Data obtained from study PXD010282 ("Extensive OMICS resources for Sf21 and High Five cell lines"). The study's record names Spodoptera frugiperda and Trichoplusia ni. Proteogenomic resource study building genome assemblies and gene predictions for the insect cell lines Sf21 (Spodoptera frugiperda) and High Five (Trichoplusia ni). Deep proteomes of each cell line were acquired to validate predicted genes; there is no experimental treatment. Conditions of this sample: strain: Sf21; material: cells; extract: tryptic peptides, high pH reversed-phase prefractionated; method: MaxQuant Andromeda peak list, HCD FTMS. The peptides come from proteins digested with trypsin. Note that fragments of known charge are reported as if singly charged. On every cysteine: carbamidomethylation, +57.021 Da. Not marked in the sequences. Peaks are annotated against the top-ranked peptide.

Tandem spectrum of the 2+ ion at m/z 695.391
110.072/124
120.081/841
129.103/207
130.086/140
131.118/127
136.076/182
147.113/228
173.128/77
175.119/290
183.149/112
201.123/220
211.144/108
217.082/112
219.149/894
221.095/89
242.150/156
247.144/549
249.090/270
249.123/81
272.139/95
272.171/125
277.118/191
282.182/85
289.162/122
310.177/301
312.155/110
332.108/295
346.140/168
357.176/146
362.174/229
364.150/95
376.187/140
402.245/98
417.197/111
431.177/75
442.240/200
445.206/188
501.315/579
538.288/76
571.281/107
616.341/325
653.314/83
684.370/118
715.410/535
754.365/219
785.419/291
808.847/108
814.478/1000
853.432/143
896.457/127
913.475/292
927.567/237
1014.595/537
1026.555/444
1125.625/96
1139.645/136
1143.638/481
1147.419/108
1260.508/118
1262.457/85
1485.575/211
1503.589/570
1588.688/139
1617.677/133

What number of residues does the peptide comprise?
Number of residues: 12.

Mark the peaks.
175.119 [y1], 289.162 [y2], 402.245 [y3], 501.315 [y4], 616.341 [y5], 715.410 [y6], 814.478 [y7], 927.567 [y8], 1014.595 [y9], 1143.638 [y10], 247.144 [b2], 376.187 [b3], 272.139 [y2-NH3], 1125.625 [y10-H2O], 445.206 [b4-H2O], 219.149 [a2], 173.128 [internal SI-CO], 201.123 [internal SI], 217.082 [internal ES], 249.123 [internal FE-CO], 277.118 [internal FE], 346.140 [internal FES-H2O], 364.150 [internal FES], 120.081 [imm. F]

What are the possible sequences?
1. VFESIVVDVLNR (0.99)

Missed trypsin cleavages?
No missed cleavages.

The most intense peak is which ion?
The peak at m/z 814.478 is assigned to y7, which represents the last 7 residues (VVDVLNR), charge 1+.